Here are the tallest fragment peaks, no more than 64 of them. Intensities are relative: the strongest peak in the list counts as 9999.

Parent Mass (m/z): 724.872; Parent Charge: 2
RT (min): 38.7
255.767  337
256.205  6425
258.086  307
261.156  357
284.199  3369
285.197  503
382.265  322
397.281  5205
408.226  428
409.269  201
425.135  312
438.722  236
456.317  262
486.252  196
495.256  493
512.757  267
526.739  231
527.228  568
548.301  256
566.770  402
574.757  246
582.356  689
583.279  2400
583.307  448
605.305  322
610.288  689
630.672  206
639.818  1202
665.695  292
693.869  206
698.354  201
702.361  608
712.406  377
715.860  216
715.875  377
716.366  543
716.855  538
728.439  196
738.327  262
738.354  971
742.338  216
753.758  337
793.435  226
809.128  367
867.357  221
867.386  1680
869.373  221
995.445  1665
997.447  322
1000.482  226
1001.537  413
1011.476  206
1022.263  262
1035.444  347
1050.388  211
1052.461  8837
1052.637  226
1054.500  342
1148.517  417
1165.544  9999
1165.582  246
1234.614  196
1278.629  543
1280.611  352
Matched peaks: 261.156 y_3+; 408.226 y_4+; 495.256 y_5+; 610.288 y_6+; 738.354 y_7+; 867.386 y_8+; 995.445 y_9+; 1052.461 y_10+; 526.739 y_10++; 1165.544 y_11+; 583.279 y_11++; 1278.629 y_12+; 639.818 y_12++; 284.199 b_2+; 397.281 b_3+; 582.356 b_5+; 1035.444 y_10-NH3+; 1148.517 y_11-NH3+; 574.757 y_11-NH3++; 256.205 a_2+; 715.860 parent-H2O++; 716.366 parent-NH3++
Peptide: [Carbamidomethyl]-IILGQEQDSFGGK (0.85); else another sequence or form (0.15)
Elemental formula: C63H101N17O22
Calculated mass: 1447.7307 Da
Matched intensity: 79%
Protein match: Mucosal pentraxin (MPTX, Q3T166)
Position in protein: 150-162
Organism: Bos taurus
Measured neutral mass: 1447.729 Da
Residues the ladder does not order: G11-K13

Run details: This one is from Bos taurus. The sample was digested using trypsin. Data were collected on timsTOF Pro.